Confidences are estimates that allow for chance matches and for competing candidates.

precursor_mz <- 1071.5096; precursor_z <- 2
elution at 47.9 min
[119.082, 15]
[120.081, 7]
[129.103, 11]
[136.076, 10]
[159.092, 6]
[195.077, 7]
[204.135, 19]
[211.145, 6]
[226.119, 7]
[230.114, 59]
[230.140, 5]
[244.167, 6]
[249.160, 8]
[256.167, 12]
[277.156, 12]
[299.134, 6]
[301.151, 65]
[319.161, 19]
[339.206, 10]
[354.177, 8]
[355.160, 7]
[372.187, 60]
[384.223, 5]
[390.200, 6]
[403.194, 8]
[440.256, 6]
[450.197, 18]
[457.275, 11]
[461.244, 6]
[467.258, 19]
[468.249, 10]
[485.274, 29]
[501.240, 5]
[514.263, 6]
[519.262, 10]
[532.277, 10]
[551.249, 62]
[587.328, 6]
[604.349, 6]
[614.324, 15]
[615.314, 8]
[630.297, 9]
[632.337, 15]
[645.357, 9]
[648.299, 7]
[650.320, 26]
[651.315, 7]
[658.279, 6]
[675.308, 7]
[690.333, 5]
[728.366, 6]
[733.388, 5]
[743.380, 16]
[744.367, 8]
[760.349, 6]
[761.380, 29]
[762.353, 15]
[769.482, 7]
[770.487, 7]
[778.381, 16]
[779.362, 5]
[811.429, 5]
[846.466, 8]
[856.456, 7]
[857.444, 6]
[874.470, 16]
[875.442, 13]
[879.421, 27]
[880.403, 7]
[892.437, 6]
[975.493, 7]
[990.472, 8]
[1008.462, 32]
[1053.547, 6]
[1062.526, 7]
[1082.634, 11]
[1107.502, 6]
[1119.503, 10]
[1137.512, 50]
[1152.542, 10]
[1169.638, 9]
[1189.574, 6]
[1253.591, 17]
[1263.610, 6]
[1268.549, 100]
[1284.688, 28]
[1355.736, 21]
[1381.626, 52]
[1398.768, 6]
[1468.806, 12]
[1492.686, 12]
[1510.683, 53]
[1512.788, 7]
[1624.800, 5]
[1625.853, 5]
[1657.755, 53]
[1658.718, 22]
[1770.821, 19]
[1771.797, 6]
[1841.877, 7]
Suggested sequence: TQAALFEIMEETQVTMDGK (confidence 0.99)
Calculated monoisotopic mass: 2141.0021 Da
Precursor error: +1.2 ppm
Share of listed intensity explained: 68%
Bonds covered: 16 of 18
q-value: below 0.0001
Neutral mass: 2141.005 Da
Order not fixed by the main ion series: T1-Q2, G18-K19
Ion assignments:
120.08 → imm. F
129.10 → y1-H2O
204.14 → y2
230.11 → b2
256.17 → AAL internal
301.15 → b3
319.16 → y3
354.18 → b4-H2O
355.16 → b4-NH3
372.19 → b4
384.22 → QAAL internal
390.20 → LFE internal
450.20 → y4
457.28 → a5
467.26 → b5-H2O
468.25 → b5-NH3
485.27 → b5
551.25 → y5
604.35 → a6
614.32 → b6-H2O
615.31 → b6-NH3
632.34 → b6
650.32 → y6
733.39 → a7
743.38 → b7-H2O
744.37 → b7-NH3
761.38 → b7
778.38 → y7
856.46 → b8-H2O
857.44 → b8-NH3
874.47 → b8
879.42 → y8
990.47 → y9-H2O
1008.46 → y9
1119.50 → y10-H2O
1137.51 → y10
1263.61 → b11
1268.55 → y11
1381.63 → y12
1492.69 → b13
1510.68 → y13
1657.76 → y14
1770.82 → y15
1841.88 → y16
Likely co-fragmented peptide: ADFNNLLAPLVEHTINFSK (2+, m/z 1072.07): b6 675.31, y8 975.49, y11 1284.69, y12 1355.74, y13 1468.81

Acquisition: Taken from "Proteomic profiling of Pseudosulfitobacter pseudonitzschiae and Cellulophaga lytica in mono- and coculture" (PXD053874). Species in the dataset: Cellulophaga lytica and Pseudosulfitobacter pseudonitzschiae. Protease for the digest: trypsin. Spectra were acquired by HCD fragmentation; the instrument was Orbitrap Exploris 480.